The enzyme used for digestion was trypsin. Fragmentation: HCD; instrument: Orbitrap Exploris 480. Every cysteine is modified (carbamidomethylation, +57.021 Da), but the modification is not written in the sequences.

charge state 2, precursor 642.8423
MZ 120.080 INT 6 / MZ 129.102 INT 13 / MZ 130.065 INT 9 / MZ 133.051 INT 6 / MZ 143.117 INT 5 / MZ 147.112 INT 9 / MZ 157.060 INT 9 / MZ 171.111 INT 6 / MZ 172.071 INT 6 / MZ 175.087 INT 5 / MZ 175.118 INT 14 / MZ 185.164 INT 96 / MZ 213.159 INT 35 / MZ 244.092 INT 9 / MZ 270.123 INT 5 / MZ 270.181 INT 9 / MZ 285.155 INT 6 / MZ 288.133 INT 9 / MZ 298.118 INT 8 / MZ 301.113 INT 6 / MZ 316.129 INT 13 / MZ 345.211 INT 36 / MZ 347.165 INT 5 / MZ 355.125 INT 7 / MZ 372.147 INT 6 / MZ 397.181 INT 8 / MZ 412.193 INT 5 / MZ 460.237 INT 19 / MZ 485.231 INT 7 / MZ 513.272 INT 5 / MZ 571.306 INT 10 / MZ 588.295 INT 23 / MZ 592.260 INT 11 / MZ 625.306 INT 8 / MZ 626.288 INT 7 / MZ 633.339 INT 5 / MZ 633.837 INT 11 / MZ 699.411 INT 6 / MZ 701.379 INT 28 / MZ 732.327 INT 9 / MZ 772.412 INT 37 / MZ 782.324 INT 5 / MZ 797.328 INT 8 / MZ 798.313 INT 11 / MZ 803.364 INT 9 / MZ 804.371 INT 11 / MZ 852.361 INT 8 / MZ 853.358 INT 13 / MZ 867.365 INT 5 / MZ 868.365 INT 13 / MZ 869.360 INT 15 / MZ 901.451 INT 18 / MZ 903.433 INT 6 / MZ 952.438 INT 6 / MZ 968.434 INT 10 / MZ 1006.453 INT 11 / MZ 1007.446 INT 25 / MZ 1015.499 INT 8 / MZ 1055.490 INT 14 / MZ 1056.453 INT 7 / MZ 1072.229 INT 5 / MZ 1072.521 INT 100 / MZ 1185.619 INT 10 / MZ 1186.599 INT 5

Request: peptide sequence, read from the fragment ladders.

Given a precursor m/z of 642.8423 and a charge of 2+, the neutral mass equals 1283.670 Da.

y ions in order from the C-terminus, measured from water plus a proton (19.018):
y1 147.112: +128.094 = K
y3 345.211: +198.099 = a gap consistent with P + T
y4 460.237: +115.026 = D
y5 588.295: +128.058 = Q
y6 701.379: +113.084 = L/I
y7 772.412: +71.033 = A
y8 901.451: +129.039 = E
y9 1015.499: +114.048 = N
y10 1072.521: +57.022 = G
Delta mass, final y ion to intact peptide (MH+): 212.16 = a gap consistent with L/I + V

We read the b series from the N-terminus, starting from a proton (1.007):
b2 213.159: +212.152 = a gap consistent with L/I + V
b3 270.181: +57.022 = G

From these steps alone: (212.152 Da)GNEALQD(198.099 Da)K. Any L could be I.

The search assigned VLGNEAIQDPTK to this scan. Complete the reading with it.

VL weighs 212.152, for the gap of 212.152.
PT weighs 198.100, for the gap of 198.099.
Calculated mass 1283.672 Da; observed 1283.670 Da.

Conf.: 99%
Interpreted peaks: y10 1072.521; a2 185.164; y7 772.412; y3 345.211; b2 213.159; y6 701.379; y5 588.295; y4 460.237; y8 901.451; y10-NH3 1055.490; y1-H2O 129.102; p-H2O++ 633.837; int. NE 244.092; b3 270.181; y1 147.112; y9 1015.499; int. GNE 301.113; int. GNEA 372.147; int. LG 171.111; int. LGN 285.155; int. GN 172.071; int. LG-CO 143.117